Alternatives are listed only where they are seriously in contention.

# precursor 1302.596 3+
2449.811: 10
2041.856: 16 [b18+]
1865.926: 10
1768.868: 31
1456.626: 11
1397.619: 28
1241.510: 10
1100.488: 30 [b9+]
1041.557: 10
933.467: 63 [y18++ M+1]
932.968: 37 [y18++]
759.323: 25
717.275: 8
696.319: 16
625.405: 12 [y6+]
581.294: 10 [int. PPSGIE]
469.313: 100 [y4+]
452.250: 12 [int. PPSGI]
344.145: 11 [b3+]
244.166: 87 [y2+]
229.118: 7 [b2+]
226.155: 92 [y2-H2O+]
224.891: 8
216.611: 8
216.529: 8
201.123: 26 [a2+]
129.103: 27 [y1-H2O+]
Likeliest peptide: DLDENEVERPEEENASANPPSGIEDETAENGVPKPK (0.60); else other (0.40)
Measured neutral mass: 3904.766 Da

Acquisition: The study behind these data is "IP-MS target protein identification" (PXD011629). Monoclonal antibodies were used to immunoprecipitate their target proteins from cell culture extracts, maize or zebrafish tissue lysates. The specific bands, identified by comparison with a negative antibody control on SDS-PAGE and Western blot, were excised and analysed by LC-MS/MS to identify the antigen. Recorded for this sample: material: SDS-PAGE gel band of immunoprecipitate; treatment: immunoprecipitation with monoclonal antibody; extract: antibody pull-down, in-gel digest. enzyme=trypsin. The technique used to fragment the peptides was HCD.